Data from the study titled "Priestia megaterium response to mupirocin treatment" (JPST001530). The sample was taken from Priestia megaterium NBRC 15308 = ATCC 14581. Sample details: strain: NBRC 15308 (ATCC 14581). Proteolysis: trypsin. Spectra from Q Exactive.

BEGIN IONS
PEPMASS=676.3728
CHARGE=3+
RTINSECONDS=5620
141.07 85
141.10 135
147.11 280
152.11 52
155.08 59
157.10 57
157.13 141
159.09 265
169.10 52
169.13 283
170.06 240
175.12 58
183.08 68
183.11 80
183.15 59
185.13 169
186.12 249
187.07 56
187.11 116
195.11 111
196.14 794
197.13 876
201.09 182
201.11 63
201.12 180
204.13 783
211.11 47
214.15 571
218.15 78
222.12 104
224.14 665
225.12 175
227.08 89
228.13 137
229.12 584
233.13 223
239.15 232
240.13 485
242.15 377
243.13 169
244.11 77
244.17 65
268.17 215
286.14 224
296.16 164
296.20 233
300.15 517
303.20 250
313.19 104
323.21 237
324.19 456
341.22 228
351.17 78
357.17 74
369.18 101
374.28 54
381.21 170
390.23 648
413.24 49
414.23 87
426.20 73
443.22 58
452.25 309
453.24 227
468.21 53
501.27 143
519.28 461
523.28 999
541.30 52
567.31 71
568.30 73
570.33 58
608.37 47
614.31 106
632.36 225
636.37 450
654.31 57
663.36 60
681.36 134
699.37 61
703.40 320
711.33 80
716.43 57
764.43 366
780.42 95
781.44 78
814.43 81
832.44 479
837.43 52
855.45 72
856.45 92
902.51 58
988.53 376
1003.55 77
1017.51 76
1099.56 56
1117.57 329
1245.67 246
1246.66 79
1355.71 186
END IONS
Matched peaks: y1 at 147.11 | y3^2 at 152.11 | internal GV at 157.10 | internal AL-CO at 157.13 | internal EA-H2O at 183.08 | internal AL at 185.13 | y2-H2O at 186.12 | internal EG at 187.07 | y2-NH3 at 187.11 | internal EA at 201.09 | internal VE-CO at 201.12 | y2 at 204.13 | internal VE-H2O at 211.11 | a2 at 214.15 | b2-H2O at 224.14 | b2-NH3 at 225.12 | internal VE at 229.12 | b2 at 242.15 | internal IE at 243.13 | internal EGV at 286.14 | internal VEA at 300.15 | y3 at 303.20 | internal ALQ at 313.19 | b3-H2O at 323.21 | b3-NH3 at 324.19 | b3 at 341.22 | internal GVEA at 357.17 | y4 at 390.23 | internal LVEA at 413.24 | internal KEGV at 414.23 | b4-H2O at 452.25 | b4-NH3 at 453.24 | y5-H2O at 501.27 | y5 at 519.28 | b5 at 541.30 | y6 at 632.36 | b6-H2O at 636.37 | y7 at 703.40 | b7-H2O at 764.43 | y8-H2O at 814.43 | y8 at 832.44 | y10 at 988.53 | y11-H2O at 1099.56 | y11 at 1117.57 | y12 at 1245.67 | y13-H2O at 1355.71
Shortlist: {"QLVEALQKEGVEAIESVGK": "confident"}
PTMs: none
Calculated mass: 2026.0946 Da
Bonds covered: 14 of 18
Protein: Protein GrpE (grpE, A0A0B6ANH4)